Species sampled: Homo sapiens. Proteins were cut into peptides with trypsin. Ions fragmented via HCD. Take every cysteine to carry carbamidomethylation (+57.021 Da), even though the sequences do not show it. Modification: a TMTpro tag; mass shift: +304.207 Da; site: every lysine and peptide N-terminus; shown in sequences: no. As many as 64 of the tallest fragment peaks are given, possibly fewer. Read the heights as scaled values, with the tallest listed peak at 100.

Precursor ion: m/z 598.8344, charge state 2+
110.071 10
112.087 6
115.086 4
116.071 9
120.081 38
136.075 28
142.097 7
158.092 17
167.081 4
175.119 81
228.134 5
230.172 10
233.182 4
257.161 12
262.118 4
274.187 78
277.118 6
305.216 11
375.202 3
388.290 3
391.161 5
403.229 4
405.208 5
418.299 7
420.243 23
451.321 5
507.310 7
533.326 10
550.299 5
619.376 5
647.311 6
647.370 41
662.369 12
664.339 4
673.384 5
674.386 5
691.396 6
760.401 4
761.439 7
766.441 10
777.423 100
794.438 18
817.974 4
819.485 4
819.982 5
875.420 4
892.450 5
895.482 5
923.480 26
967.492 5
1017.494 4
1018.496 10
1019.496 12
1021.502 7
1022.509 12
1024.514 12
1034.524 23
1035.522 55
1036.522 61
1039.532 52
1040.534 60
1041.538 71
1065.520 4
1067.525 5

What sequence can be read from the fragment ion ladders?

At charge 2+, a precursor m/z of 598.8344 gives a neutral mass of 1195.654 Da.

y fragments, read from the C-terminus, starting with one water and one proton (19.018):
y1 175.119: +156.101 = R
y2 274.187: +99.068 = V
y3 403.229: +129.042 = E
y4 550.299: +147.070 = F
y5 664.339: +114.040 = N
y6 777.423: +113.084 = L/I
MH+ minus the last y ion: 419.24 = D with the terminal +304.21

b ions read from the N-terminal end; the starting point is a proton (1.007):
b1 420.243: +419.236 = D with the terminal +304.21
b2 533.326: +113.083 = L/I
b3 647.370: +114.044 = N
b4 794.438: +147.068 = F
b5 923.480: +129.042 = E
Last b ion to whole peptide (MH+, less water): 255.17 = possibly R + V (order not shown)

Match: DLNFEVR, calculated mass 1195.652 Da. Caveat: nothing in these steps tells L from I.

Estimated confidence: 0.99
Assignments: R-NH3 immonium 112.087, F immonium 120.081, y1-NH3+ 158.092, y1+ 175.119, internal LN 228.134, y2-NH3+ 257.161, internal NF 262.118, y2+ 274.187, internal FE 277.118, tag ion 305.216, internal LNF 375.202, internal NFE 391.161, y3+ 403.229, b1+ 420.243, b2+ 533.326, y4+ 550.299, a3+ 619.376, y5-NH3+ 647.311, b3+ 647.370, y5+ 664.339, y6-NH3+ 760.401, a4+ 766.441, y6+ 777.423, b4+ 794.438, a5+ 895.482, b5+ 923.480